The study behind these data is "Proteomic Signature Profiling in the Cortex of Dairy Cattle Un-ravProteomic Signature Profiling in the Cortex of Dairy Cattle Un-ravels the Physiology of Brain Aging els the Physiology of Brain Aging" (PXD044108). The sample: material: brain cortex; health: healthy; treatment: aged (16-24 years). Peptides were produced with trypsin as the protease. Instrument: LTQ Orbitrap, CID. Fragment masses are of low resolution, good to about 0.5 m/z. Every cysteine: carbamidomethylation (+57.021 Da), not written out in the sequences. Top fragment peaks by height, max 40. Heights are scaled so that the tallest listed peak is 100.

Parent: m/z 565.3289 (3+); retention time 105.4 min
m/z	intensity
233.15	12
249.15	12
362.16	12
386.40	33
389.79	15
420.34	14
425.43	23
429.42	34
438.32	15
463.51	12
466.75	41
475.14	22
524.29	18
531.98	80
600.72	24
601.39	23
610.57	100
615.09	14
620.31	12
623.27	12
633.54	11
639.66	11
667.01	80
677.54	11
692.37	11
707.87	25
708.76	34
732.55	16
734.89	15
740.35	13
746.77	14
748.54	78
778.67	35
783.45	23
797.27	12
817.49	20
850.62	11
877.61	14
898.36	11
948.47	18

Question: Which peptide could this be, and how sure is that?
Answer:
1. TPYLGDVAVIVHPGKK [almost certain]

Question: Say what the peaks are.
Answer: 362.16 [b3], 389.79 [y7++], 429.42 [y4], 475.14 [y9++ or b4], 524.29 [y10++], 531.98 [y15+++], 610.57 [y12++], 633.54 [b12++], 667.01 [y13++], 748.54 [y14++], 778.67 [y7], 797.27 [y15++], 817.49 [b8], 877.61 [y8], 948.47 [y9]